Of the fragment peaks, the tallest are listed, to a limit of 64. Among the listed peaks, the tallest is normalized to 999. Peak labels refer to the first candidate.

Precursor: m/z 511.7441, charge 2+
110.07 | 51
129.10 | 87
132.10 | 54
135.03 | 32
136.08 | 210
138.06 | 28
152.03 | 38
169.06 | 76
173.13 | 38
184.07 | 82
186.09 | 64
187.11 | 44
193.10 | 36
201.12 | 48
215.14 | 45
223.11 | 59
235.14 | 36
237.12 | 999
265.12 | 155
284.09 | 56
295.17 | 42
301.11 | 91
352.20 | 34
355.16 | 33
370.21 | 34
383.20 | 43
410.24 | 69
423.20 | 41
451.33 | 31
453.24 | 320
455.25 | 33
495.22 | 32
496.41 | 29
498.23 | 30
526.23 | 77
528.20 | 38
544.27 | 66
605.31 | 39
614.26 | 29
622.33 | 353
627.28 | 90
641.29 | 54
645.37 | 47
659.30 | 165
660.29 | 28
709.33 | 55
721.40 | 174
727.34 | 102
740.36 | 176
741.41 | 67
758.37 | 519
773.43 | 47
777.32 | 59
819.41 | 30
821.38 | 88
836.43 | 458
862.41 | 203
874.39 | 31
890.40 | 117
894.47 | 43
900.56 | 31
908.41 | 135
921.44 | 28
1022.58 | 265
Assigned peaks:
110.07,imm H
132.10,y(1)
136.08,imm Y
215.14,y(2)-H2O
237.12,a(2)
265.12,b(2)
352.20,y(3)-H2O
370.21,y(3)
544.27,y(5)
641.29,y(6)-H2O
659.30,y(6)
740.36,y(7)-H2O
758.37,y(7)
921.44,y(8)
Candidate peptides:
  TYVDSSHTI, confident
Mods: none | Theoretical neutral mass: 1021.4716 Da | Matched intensity: 39% | Cleavages seen: 6 of 8 | Protein's organism: Homo sapiens | Observed mass: 1021.474 Da | Order taken from the database: H7-T8

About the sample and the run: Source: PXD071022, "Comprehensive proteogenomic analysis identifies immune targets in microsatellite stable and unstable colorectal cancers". The biological material was derived from Homo sapiens. The sample: material: primary tumor tissue (colon); clinical group: mucinous adenocarcinoma; extract: HLA class I peptides (W6/32 immunoprecipitation). No digest: the peptides were measured without adding a protease. The instrument was Orbitrap Ascend.